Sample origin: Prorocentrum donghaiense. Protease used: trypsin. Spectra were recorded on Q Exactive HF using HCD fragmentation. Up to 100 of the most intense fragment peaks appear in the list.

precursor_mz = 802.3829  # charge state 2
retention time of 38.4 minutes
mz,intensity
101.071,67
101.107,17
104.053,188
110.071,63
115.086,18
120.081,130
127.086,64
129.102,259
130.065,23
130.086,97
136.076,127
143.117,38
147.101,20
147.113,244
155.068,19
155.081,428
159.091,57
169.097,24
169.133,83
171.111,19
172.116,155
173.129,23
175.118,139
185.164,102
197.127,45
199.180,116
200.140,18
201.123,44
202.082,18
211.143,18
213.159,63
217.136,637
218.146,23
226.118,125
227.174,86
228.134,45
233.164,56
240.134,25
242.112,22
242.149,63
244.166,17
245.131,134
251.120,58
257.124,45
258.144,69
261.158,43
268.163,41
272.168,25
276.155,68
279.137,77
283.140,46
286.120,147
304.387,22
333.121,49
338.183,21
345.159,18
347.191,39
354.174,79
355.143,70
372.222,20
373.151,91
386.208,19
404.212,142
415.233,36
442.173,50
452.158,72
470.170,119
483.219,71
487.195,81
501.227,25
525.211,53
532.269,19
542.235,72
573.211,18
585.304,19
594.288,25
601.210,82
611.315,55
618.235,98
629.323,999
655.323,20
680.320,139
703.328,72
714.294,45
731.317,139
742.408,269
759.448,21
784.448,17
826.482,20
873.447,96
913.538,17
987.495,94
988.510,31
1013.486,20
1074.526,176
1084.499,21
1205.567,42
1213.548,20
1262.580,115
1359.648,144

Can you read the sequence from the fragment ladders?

The precursor at m/z 802.3829 with charge 2+ has a neutral mass of 1602.751 Da.

y series from the C-terminal end, starting value H2O + H+ (19.018):
y1 147.113: +128.095 = K
y2 276.155: +129.042 = E
y3 347.191: +71.036 = A
y4 404.212: +57.021 = G
y5 532.269: +128.057 = Q
y6 629.323: +97.054 = P
y7 742.408: +113.085 = L/I
y8 873.447: +131.039 = M
y9 987.495: +114.048 = N
y10 1074.526: +87.031 = S
y11 1205.567: +131.041 = M
y12 1262.580: +57.013 = G
y13 1359.648: +97.068 = P
Mass difference, last y ion to MH+: 244.11 = a gap (could be F + P, or L/I + M, in either order)

b ladder (N-terminus first), start = proton (1.007):
b2 245.131: +244.124 = a gap (could be F + P, or L/I + M, in either order)
b ion 731.317: +486.186 = a gap, left open

These singly charged ions give only part of the sequence: (244.124 Da)PGMSNMLPQGAEK. L is written for L/I.

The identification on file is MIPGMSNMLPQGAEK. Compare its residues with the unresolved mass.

The gap of 244.124 is MI, calculated 244.125.
The whole peptide comes to 1602.757 Da, against 1602.751 measured.

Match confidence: high, 99%
Annotation: 101.071 imm. Q, 101.107 imm. K, 104.053 imm. M, 127.086 internal PG-CO, 129.102 y_1-H2O, 130.086 y_1-NH3, 147.113 y_1, 155.081 internal PG, 202.082 internal SN, 211.143 internal IP, 217.136 a_2, 226.118 internal PQ, 245.131 b_2, 257.124 internal QGA, 258.144 y_2-H2O, 268.163 internal IPG, 276.155 y_2, 283.140 internal PQG, 286.120 internal PGM, 333.121 internal MSN, 347.191 y_3, 354.174 internal PQGA, 373.151 internal PGMS, 386.208 y_4-H2O, 404.212 y_4, 483.219 internal PQGAE, 487.195 internal PGMSN, 532.269 y_5, 611.315 y_6-H2O, 618.235 internal PGMSNM, 629.323 y_6, 680.320 y_13(2+), 703.328 a_7, 714.294 b_7-NH3, 731.317 b_7, 742.408 y_7, 873.447 y_8, 987.495 y_9, 1074.526 y_10, 1205.567 y_11, 1262.580 y_12, 1359.648 y_13